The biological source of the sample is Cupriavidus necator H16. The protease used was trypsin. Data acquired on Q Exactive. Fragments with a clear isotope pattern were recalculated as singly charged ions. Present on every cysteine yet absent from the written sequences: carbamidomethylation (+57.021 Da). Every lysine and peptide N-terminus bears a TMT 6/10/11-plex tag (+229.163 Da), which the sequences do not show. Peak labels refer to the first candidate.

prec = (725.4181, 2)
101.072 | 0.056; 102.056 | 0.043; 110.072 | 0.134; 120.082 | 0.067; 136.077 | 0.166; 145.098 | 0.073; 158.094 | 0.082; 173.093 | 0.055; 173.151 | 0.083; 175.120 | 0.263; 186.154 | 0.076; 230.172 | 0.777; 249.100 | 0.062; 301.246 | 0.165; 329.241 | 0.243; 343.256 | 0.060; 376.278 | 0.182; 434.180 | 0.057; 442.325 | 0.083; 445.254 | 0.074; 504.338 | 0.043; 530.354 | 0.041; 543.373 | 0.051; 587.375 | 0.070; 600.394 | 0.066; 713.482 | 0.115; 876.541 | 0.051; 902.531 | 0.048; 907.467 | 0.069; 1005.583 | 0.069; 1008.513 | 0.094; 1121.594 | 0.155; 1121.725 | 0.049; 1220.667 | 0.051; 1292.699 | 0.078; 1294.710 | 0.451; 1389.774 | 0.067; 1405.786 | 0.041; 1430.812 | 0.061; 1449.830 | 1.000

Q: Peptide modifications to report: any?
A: No, nothing to report.

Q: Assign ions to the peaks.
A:
m/z 175.120: y1
m/z 445.254: y4
m/z 907.467: y8
m/z 1008.513: y9
m/z 1121.594: y10
m/z 329.241: b1
m/z 442.325: b2
m/z 543.373: b3
m/z 600.394: b4
m/z 713.482: b5
m/z 876.541: b6
m/z 1005.583: b7
m/z 158.094: y1-NH3
m/z 301.246: a1
m/z 1449.830: precursor
m/z 101.072: Q immonium
m/z 102.056: E immonium
m/z 136.077: Y immonium
m/z 230.172: intact tag

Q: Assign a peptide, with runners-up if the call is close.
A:
1. VLTGLYEQAAR | 0.99